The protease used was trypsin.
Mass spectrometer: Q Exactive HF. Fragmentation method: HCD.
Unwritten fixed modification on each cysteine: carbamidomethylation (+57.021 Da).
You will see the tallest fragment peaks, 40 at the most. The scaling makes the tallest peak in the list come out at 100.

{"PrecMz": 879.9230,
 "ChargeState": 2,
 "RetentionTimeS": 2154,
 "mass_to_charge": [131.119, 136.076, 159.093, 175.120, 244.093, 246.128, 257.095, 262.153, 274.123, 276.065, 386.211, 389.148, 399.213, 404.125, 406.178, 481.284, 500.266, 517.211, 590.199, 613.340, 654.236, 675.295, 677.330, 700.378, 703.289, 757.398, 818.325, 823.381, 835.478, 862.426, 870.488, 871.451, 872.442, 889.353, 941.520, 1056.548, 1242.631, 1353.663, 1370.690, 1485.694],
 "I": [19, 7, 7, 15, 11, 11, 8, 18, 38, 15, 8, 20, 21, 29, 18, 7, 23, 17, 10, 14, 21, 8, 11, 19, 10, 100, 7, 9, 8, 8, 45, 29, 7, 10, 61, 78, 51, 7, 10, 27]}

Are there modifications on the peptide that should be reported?
No reportable modification.

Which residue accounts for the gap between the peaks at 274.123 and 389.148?
The gap equals 115.025 and corresponds to aspartate (D), which has a residue mass of 115.027.

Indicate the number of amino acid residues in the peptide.
The peptide is 15 residues long.

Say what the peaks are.
159.093 is immonium W; 175.120 is y1; 244.093 is internal DQ; 246.128 is a2; 262.153 is y2; 274.123 is b2; 276.065 is internal CD; 389.148 is b3; 399.213 is y3; 404.125 is internal CDQ; 500.266 is y4; 517.211 is b4; 613.340 is y5; 675.295 is a5; 677.330 is y12-NH3(2+); 700.378 is y6; 703.289 is b5; 757.398 is y7; 818.325 is b6; 823.381 is y14(2+); 870.488 is y8; 889.353 is b7; 941.520 is y9; 1056.548 is y10; 1242.631 is y11; 1353.663 is y12-NH3; 1370.690 is y12

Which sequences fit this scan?
- ICDQWDALGSLTHSR	near certain

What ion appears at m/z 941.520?
The ion at m/z 941.520 is y9, corresponding to the last 9 residues (ALGSLTHSR), charge 1+.

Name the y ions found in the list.
y1, y2, y3, y4, y5, y6, y7, y8, y9, y10, y11, y12 and y14.

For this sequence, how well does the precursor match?
The theoretical m/z is 879.9150, which gives an error of +9.1 ppm.